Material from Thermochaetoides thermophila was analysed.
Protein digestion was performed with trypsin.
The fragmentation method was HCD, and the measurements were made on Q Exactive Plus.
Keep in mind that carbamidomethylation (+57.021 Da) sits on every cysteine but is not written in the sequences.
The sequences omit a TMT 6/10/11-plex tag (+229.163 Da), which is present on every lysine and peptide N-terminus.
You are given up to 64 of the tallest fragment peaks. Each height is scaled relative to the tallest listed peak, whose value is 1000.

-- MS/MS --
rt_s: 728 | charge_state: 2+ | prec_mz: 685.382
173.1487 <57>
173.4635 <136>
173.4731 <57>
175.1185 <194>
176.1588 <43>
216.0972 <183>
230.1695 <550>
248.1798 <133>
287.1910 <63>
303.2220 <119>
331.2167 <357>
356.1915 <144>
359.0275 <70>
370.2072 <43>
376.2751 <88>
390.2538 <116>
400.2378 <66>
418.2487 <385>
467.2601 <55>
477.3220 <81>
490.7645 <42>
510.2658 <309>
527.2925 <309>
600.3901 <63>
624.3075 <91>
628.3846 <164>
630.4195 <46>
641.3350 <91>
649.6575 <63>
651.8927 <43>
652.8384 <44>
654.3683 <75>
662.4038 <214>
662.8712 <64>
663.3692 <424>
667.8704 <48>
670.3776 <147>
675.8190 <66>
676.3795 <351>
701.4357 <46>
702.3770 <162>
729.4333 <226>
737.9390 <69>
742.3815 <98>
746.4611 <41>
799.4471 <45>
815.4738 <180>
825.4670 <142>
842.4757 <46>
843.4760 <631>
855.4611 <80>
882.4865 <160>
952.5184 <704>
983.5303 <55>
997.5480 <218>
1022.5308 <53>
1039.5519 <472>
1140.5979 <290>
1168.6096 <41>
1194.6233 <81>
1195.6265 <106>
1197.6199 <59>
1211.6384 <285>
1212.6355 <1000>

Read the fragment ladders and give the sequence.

Precursor m/z 685.382, charge 2+, neutral mass 1368.749 Da.

y series, C-terminal end first, starting from the mass of water plus a proton (19.018):
y1 175.1185: +156.1007 = R
y(n) 527.2925: +352.1740 = residues not identified by this step
y(n) 641.3350: +114.0425 = N
y(n) 742.3815: +101.0465 = T
y(n) 855.4611: +113.0796 = L/I
y(n) 952.5184: +97.0573 = P
y(n) 1039.5519: +87.0335 = S
Last y ion to whole peptide (MH+): 330.20 = T with the terminal +229.16

b ladder, read from the N-terminal end, beginning with a proton (1.007):
b1 331.2167: +330.2094 = T with the terminal +229.16
b2 418.2487: +87.0320 = S
b4 628.3846: +210.1359 = possibly L/I + P
b5 729.4333: +101.0487 = T
b6 843.4760: +114.0427 = N
b8 997.5480: +154.0720 = possibly G + P
Beyond the last b ion, up to the whole peptide (MH+, less water): 354.20 = residues not identified by this step

The complement of y 175.1185 lies 198.10 from b 997.5480: possibly P + T

Combined: TSPLTN{154.0720}{198.10}R. These steps give only the mass of each gap. Leu and Ile weigh the same, so both are written L.

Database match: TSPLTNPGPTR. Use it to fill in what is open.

Gap 154.0720 -> PG (154.074)
Gap 198.10 -> PT (198.100)
Peptide mass: 1368.756 Da (calculated).

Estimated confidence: secure
Matched peaks:
| m/z | ion |
|---|---|
| 175.1185 | y1 |
| 216.0972 | int(TN) |
| 230.1695 | intact tag |
| 303.2220 | a1 |
| 331.2167 | b1 |
| 356.1915 | y3-17 |
| 390.2538 | a2 |
| 400.2378 | b2-18 |
| 418.2487 | b2 |
| 510.2658 | y5-17 |
| 527.2925 | y5 |
| 600.3901 | a4 |
| 624.3075 | y6-17 |
| 628.3846 | b4 |
| 641.3350 | y6 |
| 676.3795 | p-18^2 |
| 701.4357 | a5 |
| 729.4333 | b5 |
| 742.3815 | y7 |
| 825.4670 | b6-18 |
| 843.4760 | b6 |
| 855.4611 | y8 |
| 952.5184 | y9 |
| 997.5480 | b8 |
| 1022.5308 | y10-17 |
| 1039.5519 | y10 |